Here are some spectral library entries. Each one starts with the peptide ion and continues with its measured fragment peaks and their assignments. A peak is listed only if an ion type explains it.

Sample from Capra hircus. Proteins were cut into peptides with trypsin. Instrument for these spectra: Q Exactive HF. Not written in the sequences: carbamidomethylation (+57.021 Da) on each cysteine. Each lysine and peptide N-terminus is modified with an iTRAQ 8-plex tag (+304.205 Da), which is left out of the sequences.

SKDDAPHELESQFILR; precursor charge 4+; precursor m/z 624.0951
BEGIN PEAKS
110.071/84.2 H immonium
175.119/29.7 y1
453.918/18.0 b7(3+)
470.283/16.6 b3(2+)
496.932/16.0 b8(3+)
527.798/100.0 b4(2+)
548.358/13.3 y4
563.318/83.7 b5(2+)
611.843/21.8 b6(2+)
763.445/25.6 y6
892.494/21.0 y7
1005.573/29.9 y8
1134.617/25.8 y9
END PEAKS
Confidence in the match: confident, 99%

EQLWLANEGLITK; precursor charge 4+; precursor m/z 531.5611
BEGIN PEAKS
101.071/14.8 Q immonium
102.055/13.7 E immonium
159.091/100.0 W immonium
186.087/11.2 internal AN
244.093/18.7 internal NE
272.176/10.8 internal LW-28
276.685/7.7 y2(2+)
300.170/8.7 internal LW
305.209/17.1 intact tag
434.250/54.6 b1
451.316/55.0 y1
534.322/11.5 a2
552.361/69.4 y2
562.309/76.3 b2
647.401/17.5 a3
665.446/13.7 y3
675.393/68.7 b3
833.477/10.2 a4
861.471/30.0 b4
974.559/15.3 b5
1045.602/9.3 b6
END PEAKS
Confidence in the match: confident, 99%

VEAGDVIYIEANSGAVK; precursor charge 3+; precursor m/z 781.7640
BEGIN PEAKS
102.055/6.3 E immonium
136.076/100.0 Y immonium
243.134/7.4 internal IE
249.160/18.4 internal IY-28
277.155/8.4 internal IY
305.209/15.3 intact tag
404.276/21.4 b1
451.315/46.8 y1
533.322/14.7 b2
550.382/15.2 y2
604.357/8.5 b3
678.435/12.2 y4
765.481/8.8 y5
776.405/76.3 b5
875.474/77.7 b6
879.508/6.1 y6
988.559/64.6 b7
1151.623/19.1 b8
END PEAKS
Confidence in the match: fairly confident, 90%

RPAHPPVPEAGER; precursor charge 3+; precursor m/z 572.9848
BEGIN PEAKS
110.071/87.9 H immonium
112.087/22.2 R-17 immonium
175.119/53.0 y1
195.113/23.2 internal PP
227.103/23.4 internal PE
294.182/18.8 internal PPV
329.661/19.4 y6(2+)
383.733/64.7 b4(2+)
432.220/34.8 y4
461.310/26.7 b1
601.402/19.9 a3
612.373/20.0 b3-17
629.405/15.4 b3
641.291/16.0 y6-17
658.314/100.0 y6
738.469/53.3 a4
766.464/53.3 b4
854.438/61.2 y8
951.482/16.4 y9
END PEAKS
Confidence in the match: confident, 99%

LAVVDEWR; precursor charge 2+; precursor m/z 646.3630
BEGIN PEAKS
102.055/19.3 E immonium
112.087/14.0 R-17 immonium
158.092/22.6 y1-17
159.091/32.2 W immonium
175.119/80.9 y1
344.177/20.3 y2-17
361.198/100.0 y2
418.293/58.3 b1
489.330/43.6 b2
490.240/68.1 y3
588.404/22.6 b3
605.270/15.0 y4
704.334/22.0 y5
802.495/20.0 b5
803.399/19.8 y6
874.445/50.8 y7
END PEAKS
Confidence in the match: confident, 99%